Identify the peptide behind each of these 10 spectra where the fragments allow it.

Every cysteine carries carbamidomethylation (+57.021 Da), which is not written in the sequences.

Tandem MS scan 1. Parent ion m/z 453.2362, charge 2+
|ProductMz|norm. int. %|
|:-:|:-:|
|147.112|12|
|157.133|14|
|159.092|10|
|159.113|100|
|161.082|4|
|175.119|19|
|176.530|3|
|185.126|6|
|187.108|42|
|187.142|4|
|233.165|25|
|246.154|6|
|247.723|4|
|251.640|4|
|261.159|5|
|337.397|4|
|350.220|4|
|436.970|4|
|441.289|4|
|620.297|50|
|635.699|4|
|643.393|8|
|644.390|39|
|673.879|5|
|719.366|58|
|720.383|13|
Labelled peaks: y1 +R 175.119 | y2 +A 246.154 | y5 +GMW 620.297 | y6 +V 719.366 | b2 +SV 187.108 | a2 159.113 | imm W 159.092
Possible sequences:
- SVVGMWAR - 70%

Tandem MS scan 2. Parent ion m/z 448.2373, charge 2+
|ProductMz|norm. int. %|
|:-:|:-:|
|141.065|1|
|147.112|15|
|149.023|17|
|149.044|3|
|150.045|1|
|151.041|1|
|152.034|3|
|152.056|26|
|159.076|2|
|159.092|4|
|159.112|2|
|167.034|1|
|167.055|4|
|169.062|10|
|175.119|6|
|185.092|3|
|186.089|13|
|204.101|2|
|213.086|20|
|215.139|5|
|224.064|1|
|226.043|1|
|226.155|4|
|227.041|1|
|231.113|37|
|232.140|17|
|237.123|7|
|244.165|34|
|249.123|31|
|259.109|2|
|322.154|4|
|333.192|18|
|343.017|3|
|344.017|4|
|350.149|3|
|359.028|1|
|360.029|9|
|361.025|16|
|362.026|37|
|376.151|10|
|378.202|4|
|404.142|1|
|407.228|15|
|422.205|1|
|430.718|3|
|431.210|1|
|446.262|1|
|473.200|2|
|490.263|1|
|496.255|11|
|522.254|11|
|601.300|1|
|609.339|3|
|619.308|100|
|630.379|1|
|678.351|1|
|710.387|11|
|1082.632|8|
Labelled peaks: y1 +K 147.112 | y2 +W 333.192 | y3 +Y 496.255 | y4 +L 609.339 | y5 +T 710.387 | b2 +GQ 186.089 | b2-17 169.062 | imm W 159.092
Possible sequences:
- GQTLYWK - 75%

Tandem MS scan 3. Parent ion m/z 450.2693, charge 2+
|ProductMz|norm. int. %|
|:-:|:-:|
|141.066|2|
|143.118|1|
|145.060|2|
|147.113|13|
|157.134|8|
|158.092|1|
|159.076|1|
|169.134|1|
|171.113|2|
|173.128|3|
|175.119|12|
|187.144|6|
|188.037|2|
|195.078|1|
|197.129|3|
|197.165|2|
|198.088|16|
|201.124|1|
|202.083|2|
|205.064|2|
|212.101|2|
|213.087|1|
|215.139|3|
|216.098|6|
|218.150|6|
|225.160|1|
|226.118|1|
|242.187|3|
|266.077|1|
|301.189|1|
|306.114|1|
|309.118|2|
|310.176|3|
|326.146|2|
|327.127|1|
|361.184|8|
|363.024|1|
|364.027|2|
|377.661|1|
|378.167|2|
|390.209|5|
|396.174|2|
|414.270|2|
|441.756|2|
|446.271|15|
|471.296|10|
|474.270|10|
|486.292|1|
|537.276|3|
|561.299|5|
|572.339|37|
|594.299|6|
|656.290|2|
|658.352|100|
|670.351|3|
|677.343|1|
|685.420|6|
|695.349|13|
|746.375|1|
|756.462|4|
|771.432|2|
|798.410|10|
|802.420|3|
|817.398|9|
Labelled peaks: y1 +R 175.119 | y4 +GIT 446.271 | y5 +D 561.299 | y6 +P 658.352 | y7 +L 771.432 | b2 +KL 242.187 | y1-17 158.092 | b2-17 225.160 | p-17(2+) 441.756
Possible sequences:
- KLPDGITR - 80%

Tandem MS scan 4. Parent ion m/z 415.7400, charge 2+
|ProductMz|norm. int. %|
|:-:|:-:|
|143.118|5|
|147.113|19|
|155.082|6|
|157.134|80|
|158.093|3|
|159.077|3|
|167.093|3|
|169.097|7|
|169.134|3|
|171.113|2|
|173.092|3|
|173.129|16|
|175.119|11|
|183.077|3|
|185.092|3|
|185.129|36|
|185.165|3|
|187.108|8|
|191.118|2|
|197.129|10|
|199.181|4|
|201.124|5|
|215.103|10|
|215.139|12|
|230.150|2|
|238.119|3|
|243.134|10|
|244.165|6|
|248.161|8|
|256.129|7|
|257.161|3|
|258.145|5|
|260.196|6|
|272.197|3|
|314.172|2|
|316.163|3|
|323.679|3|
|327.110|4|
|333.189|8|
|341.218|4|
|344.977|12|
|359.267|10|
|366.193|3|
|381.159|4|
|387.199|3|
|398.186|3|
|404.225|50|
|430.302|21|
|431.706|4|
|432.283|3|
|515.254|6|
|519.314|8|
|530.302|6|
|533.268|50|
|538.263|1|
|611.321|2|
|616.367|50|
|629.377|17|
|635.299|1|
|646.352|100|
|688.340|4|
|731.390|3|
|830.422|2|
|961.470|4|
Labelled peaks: y1 +R 175.119 | y3 +GT 333.189 | y4 +A 404.225 | y5 +E 533.268 | y6 +L 646.352 | y6(2+) 323.679 | b2 +AI 185.129 | y1-17 158.093 | y3-17 316.163 | y4-17 387.199 | y5-18 515.254 | a2 157.134 | int GT 159.077 | int LE-28 215.139 | int LE 243.134 | int LEA 314.172
Possible sequences:
- AILEAGTR - 85%

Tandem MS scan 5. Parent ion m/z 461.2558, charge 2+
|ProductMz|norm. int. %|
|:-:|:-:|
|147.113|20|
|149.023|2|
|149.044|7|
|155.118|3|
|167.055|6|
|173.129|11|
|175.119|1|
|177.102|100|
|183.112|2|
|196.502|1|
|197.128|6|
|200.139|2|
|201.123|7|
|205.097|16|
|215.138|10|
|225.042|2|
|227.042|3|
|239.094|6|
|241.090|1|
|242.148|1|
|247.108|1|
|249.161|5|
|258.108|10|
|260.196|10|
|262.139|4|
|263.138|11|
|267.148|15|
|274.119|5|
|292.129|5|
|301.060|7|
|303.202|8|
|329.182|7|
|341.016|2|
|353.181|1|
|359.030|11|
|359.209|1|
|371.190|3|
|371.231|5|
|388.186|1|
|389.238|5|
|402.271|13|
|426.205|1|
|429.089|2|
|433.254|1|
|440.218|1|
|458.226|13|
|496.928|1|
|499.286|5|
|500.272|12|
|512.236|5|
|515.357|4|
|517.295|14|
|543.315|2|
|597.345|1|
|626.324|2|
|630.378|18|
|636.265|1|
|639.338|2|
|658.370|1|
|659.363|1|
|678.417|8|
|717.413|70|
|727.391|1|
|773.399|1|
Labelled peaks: y1 +K 147.113 | y2 +L 260.196 | y3 +E 389.238 | y4 +Q 517.295 | y5 +L 630.378 | y6 +S 717.413 | y6(2+) 359.209 | b2 +GF 205.097 | b3 +S 292.129 | y3-18 371.231 | y4-18 499.286 | y4-17 500.272 | b3-18 274.119 | a2 177.102 | int SL-28 173.129 | int SL-18 183.112 | int SL 201.123 | int LQ 242.148 | int QE 258.108 | int SLQ 329.182 | int LQE-18 353.181 | int LQE 371.190 | int SLQE 458.226
Possible sequences:
- GFSLQELK - 95%
Protein: Large ribosomal subunit protein eL13 (rpl-13, P91128)

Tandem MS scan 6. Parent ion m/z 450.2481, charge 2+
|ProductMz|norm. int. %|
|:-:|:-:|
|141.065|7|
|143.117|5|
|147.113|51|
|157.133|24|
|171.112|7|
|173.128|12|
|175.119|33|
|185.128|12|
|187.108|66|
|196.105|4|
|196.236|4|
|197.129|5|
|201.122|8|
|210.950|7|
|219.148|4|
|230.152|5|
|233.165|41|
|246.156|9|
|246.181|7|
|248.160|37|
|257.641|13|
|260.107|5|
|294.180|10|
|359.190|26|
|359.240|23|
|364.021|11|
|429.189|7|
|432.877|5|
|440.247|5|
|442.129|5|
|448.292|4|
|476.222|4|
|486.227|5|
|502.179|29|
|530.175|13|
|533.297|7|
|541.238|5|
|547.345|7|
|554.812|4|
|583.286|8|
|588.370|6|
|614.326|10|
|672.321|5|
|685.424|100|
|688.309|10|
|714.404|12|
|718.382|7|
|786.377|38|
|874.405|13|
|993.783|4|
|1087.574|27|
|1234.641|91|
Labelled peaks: no ion series assigned
Possible sequences: no reliable match

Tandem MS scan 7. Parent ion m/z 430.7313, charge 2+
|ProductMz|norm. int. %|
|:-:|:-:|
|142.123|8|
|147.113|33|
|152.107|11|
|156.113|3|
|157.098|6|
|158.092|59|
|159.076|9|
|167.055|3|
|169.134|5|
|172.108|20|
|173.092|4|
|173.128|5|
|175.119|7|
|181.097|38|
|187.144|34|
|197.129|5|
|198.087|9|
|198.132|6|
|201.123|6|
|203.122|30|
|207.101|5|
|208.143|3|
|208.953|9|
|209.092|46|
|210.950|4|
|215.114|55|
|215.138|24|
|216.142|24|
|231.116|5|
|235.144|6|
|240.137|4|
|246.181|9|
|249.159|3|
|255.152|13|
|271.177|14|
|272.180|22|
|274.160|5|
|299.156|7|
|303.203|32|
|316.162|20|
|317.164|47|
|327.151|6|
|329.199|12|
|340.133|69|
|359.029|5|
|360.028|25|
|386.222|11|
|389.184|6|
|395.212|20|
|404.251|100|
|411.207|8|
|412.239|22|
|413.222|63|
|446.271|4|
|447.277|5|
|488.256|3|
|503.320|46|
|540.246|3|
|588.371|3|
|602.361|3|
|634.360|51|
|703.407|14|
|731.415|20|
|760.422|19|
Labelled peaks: y1 +K 147.113 | y2 +V 246.181 | y3 +G 303.203 | y4 +T 404.251 | y5 +V 503.320 | y6 +M 634.360 | y7 +P 731.415 | b2-18 209.092 | b3-18 340.133 | b5-18 540.246 | int MVTG 389.184
Possible sequences:
- EPMVTGVK - 99%
Protein: ATP synthase subunit alpha, mitochondrial (atp-1, Q9XXK1)

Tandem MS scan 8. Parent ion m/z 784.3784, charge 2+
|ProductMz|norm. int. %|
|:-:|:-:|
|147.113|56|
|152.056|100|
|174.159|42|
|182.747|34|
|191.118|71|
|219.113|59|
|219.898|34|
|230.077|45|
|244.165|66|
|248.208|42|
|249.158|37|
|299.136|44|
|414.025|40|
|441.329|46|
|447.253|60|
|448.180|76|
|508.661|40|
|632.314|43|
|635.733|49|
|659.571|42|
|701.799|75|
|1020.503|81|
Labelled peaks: no ion series assigned
Possible sequences: no peptide assigned

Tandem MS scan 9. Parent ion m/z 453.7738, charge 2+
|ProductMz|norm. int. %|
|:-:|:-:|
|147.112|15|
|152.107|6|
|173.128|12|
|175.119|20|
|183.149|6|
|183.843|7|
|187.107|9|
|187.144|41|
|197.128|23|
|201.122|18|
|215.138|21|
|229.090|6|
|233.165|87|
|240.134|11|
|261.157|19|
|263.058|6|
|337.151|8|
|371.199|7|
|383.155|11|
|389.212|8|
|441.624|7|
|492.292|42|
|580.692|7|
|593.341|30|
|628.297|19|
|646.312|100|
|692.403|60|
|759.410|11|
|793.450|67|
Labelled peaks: y1 +R 175.119 | y4 +GIF 492.292 | y5 +T 593.341 | y6 +V 692.403 | y7 +T 793.450 | b2 +IT 215.138 | b2-18 197.128 | a2 187.144 | int TV-28 173.128 | int TV 201.122 | int IF-28 233.165 | int IF 261.157
Possible sequences:
- ITVTGIFR - 95%
Protein: DNA replication licensing factor mcm-4 (mcm-4, Q95XQ8)

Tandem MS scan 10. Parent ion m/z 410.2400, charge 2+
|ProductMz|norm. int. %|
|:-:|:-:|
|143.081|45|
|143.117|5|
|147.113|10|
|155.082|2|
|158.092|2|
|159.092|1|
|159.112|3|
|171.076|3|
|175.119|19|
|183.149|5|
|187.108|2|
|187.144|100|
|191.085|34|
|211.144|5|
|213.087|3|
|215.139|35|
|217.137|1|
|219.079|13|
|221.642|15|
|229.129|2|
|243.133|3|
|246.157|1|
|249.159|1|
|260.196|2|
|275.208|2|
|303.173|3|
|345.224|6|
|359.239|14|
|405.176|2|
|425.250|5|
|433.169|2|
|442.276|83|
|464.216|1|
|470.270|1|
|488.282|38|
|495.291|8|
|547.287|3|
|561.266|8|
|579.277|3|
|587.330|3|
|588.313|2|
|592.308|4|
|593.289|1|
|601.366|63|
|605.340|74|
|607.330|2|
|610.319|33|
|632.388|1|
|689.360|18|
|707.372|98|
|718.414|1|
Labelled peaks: y1 +R 175.119 | y3 +GI 345.224 | y4 +P 442.276 | y4(2+) 221.642 | y5 +Y 605.340 | y5(2+) 303.173 | b2 +TL 215.139 | y1-17 158.092 | y4-17 425.250 | y5-17 588.313 | a2 187.144 | int PG 155.082
Possible sequences:
- TLYPGIR - 85%
Protein: Inositol hexakisphosphate and diphosphoinositol-pentakisphosphate kinase (F46F11.1, P91309)

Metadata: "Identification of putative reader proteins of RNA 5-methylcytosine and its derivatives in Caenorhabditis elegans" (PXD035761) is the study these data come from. This one is from Caenorhabditis elegans. Peptides were generated by digestion with trypsin. The instrument was Q Exactive. Peaks come from MaxQuant's processed lists, in which most multiply charged fragments are given as 1+.